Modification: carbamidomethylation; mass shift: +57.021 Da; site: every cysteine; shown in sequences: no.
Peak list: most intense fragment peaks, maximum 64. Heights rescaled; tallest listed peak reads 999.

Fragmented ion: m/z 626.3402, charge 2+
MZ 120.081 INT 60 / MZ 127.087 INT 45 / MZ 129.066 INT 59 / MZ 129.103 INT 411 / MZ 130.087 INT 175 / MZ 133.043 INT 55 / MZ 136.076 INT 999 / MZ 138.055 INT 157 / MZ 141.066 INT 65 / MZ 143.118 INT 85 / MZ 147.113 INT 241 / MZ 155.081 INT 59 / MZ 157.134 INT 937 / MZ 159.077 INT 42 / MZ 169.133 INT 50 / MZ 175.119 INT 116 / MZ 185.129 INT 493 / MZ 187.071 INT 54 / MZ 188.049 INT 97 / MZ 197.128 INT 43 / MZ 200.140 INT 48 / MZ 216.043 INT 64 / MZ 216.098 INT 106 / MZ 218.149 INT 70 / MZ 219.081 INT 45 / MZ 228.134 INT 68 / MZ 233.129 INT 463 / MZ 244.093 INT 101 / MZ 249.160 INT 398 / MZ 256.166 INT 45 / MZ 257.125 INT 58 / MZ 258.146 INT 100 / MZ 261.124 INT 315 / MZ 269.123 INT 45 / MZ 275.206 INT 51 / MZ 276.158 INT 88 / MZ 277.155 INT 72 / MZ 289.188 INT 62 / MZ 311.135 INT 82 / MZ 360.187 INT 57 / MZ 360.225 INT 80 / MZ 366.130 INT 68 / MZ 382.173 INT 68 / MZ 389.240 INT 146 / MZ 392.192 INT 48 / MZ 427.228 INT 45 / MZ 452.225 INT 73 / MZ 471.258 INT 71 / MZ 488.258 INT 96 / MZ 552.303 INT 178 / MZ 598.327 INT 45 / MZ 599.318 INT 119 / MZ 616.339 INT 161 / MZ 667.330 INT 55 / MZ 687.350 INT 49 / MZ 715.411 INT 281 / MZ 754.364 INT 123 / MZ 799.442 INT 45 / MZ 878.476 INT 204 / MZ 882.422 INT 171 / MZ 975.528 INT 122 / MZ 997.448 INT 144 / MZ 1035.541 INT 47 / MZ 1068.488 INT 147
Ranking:
1. YLPYVQQAAAK (prob. 0.99)
Calculated monoisotopic mass: 1250.6659 Da
Error: -0.1 ppm
Matched intensity: 39%
Bond coverage: 8 of 10
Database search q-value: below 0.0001
Protein's organism: Proteus mirabilis
Ions assigned:
MZ 120.081 INT 60 ? / MZ 127.087 INT 45 ? / MZ 129.066 INT 59 ? / MZ 129.103 INT 411 y1-H2O / MZ 130.087 INT 175 y1-NH3 / MZ 133.043 INT 55 ? / MZ 136.076 INT 999 immonium Y / MZ 138.055 INT 157 ? / MZ 141.066 INT 65 ? / MZ 143.118 INT 85 ? / MZ 147.113 INT 241 y1 / MZ 155.081 INT 59 ? / MZ 157.134 INT 937 ? / MZ 159.077 INT 42 ? / MZ 169.133 INT 50 ? / MZ 175.119 INT 116 ? / MZ 185.129 INT 493 ? / MZ 187.071 INT 54 ? / MZ 188.049 INT 97 ? / MZ 197.128 INT 43 ? / MZ 200.140 INT 48 y2-H2O / MZ 216.043 INT 64 ? / MZ 216.098 INT 106 ? / MZ 218.149 INT 70 y2 / MZ 219.081 INT 45 ? / MZ 228.134 INT 68 ? / MZ 233.129 INT 463 ? / MZ 244.093 INT 101 ? / MZ 249.160 INT 398 a2 / MZ 256.166 INT 45 ? / MZ 257.125 INT 58 ? / MZ 258.146 INT 100 ? / MZ 261.124 INT 315 ? / MZ 269.123 INT 45 ? / MZ 275.206 INT 51 ? / MZ 276.158 INT 88 ? / MZ 277.155 INT 72 b2 / MZ 289.188 INT 62 y3 / MZ 311.135 INT 82 ? / MZ 360.187 INT 57 ? / MZ 360.225 INT 80 y4 / MZ 366.130 INT 68 ? / MZ 382.173 INT 68 ? / MZ 389.240 INT 146 ? / MZ 392.192 INT 48 ? / MZ 427.228 INT 45 int. VQQA / MZ 452.225 INT 73 ? / MZ 471.258 INT 71 y5-NH3 / MZ 488.258 INT 96 ? / MZ 552.303 INT 178 ? / MZ 598.327 INT 45 ? / MZ 599.318 INT 119 y6-NH3 / MZ 616.339 INT 161 y6 / MZ 667.330 INT 55 ? / MZ 687.350 INT 49 int. PYVQQA / MZ 715.411 INT 281 y7 / MZ 754.364 INT 123 ? / MZ 799.442 INT 45 ? / MZ 878.476 INT 204 y8 / MZ 882.422 INT 171 ? / MZ 975.528 INT 122 y9 / MZ 997.448 INT 144 ? / MZ 1035.541 INT 47 ? / MZ 1068.488 INT 147 ?
Another precursor seems to contribute: ALADGASDYLEK, 2+, precursor 626.81. Ions: b2 185.129, b3 256.166, y2 276.158, y3 389.240, y4 552.303, y5 667.330, y6 754.364, y8 882.422, y9 997.448, y10 1068.488

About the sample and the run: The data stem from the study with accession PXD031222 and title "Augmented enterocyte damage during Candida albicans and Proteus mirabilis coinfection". Species in the dataset: Candida albicans and Proteus mirabilis HI4320. Sample details: strain: HI4320; medium: KBM cell culture medium; treatment: none (unconditioned medium); time: 5 h. enzyme=trypsin. Mass spectrometer used: Q Exactive HF.